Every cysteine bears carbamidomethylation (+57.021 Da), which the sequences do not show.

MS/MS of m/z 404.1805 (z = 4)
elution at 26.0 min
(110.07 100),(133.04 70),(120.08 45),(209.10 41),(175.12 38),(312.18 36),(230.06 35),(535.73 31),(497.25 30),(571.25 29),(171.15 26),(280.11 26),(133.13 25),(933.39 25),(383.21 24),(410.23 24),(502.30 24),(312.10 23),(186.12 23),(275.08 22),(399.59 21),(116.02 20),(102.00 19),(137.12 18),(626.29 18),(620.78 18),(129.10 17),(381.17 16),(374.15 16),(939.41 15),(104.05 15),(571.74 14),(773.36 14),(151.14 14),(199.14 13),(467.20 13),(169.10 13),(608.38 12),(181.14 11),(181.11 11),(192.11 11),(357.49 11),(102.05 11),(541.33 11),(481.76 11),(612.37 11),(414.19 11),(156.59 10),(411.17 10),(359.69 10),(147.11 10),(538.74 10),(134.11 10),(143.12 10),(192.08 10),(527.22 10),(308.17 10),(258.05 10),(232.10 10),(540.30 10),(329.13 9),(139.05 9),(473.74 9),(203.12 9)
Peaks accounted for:
- 102.05: imm E
- 110.07: imm H
- 120.08: imm F
- 133.04: a1
- 156.59: y2++
- 171.15: int. VV-CO
- 175.12: y1
- 181.11: int. AH-CO
- 192.11: y3++
- 199.14: int. VV
- 209.10: int. AH
- 258.05: b2-NH3
- 275.08: b2
- 308.17: int. VAH
- 312.18: y2
- 357.49: y8+++
- 374.15: b3
- 381.17: y9+++
- 383.21: y3
- 414.19: y10+++
- 467.20: y7++
- 497.25: y4
- 527.22: b5-NH3
- 535.73: y8++
- 571.25: y9++
- 620.78: y10++
- 626.29: y5
- 773.36: y6
- 933.39: y7
Leading candidate: CNVVAHCFENAHR - high, 99%
Modifications: only the fixed ones
Chemical formula: C66H100N24O20S2
Theoretical neutral mass: 1612.6987 Da
Precursor error: -3.6 ppm
Backbone bonds with an ion: 11 of 12

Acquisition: Sample origin: Homo sapiens. Sample conditions: extract: whole proteome; method: triplex SILAC (light/medium/heavy), basic reversed-phase fractionation, Q Exactive; silac mix: light lenalidomide 1 uM, medium lenalidomide 10 uM, heavy DMSO; fraction: 23. Digestion was done with trypsin. Spectra were acquired by HCD fragmentation.